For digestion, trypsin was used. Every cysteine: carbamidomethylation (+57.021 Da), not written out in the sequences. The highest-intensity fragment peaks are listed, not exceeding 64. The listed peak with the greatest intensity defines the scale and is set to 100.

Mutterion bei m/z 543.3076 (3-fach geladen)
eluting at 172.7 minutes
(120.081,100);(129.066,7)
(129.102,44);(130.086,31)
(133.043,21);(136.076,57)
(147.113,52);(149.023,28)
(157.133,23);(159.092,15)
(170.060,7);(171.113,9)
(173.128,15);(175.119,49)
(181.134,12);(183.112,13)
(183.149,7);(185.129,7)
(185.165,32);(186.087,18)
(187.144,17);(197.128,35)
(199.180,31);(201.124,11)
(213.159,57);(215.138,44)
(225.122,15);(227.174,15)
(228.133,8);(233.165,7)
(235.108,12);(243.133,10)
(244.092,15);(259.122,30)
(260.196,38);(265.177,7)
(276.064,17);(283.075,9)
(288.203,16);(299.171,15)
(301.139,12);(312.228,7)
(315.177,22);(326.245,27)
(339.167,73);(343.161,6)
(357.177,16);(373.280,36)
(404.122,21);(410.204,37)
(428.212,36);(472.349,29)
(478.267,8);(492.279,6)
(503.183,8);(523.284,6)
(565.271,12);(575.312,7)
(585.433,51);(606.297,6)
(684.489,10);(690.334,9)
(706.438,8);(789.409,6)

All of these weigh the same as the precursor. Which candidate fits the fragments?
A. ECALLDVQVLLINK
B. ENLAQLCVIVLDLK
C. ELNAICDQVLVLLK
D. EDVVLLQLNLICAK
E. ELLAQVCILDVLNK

C, i.e. ELNAICDQVLVLLK.

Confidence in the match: 0.99
Peak assignments:
129.102	y1-H2O
130.086	y1-NH3
133.043	immonium C(cam)
147.113	y1
187.144	y3^2
215.138	a2
225.122	b2-H2O
243.133	b2
260.196	y2
299.171	LNA internal
312.228	VLV internal
326.245	LVL internal
339.167	b3-H2O
343.161	DQV internal
357.177	b3
373.280	y3
404.122	CDQ internal
410.204	b4-H2O
428.212	b4
472.349	y4
523.284	b5-H2O
585.433	y5